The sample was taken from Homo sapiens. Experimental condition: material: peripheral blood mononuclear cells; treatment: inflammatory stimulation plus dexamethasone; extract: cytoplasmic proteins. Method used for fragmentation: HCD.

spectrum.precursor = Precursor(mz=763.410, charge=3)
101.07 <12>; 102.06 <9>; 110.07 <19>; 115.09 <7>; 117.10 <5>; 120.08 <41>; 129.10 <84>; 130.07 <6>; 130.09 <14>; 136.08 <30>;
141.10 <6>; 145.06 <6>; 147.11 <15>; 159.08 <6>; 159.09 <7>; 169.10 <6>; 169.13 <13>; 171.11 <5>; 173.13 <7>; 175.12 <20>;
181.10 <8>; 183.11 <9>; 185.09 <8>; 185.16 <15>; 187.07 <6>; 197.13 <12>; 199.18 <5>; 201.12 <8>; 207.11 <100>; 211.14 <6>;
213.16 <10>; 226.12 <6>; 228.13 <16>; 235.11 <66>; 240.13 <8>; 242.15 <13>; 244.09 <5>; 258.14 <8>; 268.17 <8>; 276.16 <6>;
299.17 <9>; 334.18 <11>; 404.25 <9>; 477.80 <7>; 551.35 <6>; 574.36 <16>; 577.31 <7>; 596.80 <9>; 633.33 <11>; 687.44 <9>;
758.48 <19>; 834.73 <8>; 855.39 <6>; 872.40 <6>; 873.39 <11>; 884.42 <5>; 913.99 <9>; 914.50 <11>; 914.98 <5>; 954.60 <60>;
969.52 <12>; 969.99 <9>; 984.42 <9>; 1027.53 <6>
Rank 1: SFVQGEESNDKIPVALGLKEK (0.99)
Modified residues: none | Molecular formula: C101H166N26O34 | Calculated mass: 2287.2060 Da | Explained intensity: 67% | Protein: Interleukin-1 beta (IL1B, P01584) | Position in protein: 161-181 | Organism: Homo sapiens | Observed mass: 2287.208 Da | Order not fixed by the main ion series: S1-F2, G5-I12, P13-V14, G17-L18
Peaks accounted for: [(101.07, "immonium Q"), (102.06, "immonium E"), (120.08, "immonium F"), (129.10, "y1-H2O"), (130.09, "y1-NH3"), (147.11, "y1"), (159.08, "int. GE-CO"), (169.13, "int. PV-CO"), (171.11, "int. VA"), (187.07, "int. GE"), (197.13, "int. PV"), (207.11, "a2"), (211.14, "int. IP"), (228.13, "int. VQ"), (235.11, "b2"), (242.15, "int. ALG"), (258.14, "y2-H2O"), (268.17, "int. PVA"), (276.16, "y2"), (334.18, "b3"), (404.25, "y3"), (477.80, "y9 2+"), (551.35, "int. PVALGL"), (574.36, "y5"), (687.44, "y6"), (758.48, "y7"), (913.99, "y17 2+"), (914.50, "y17 2+ iso1"), (954.60, "y9"), (969.52, "y18-NH3 2+")]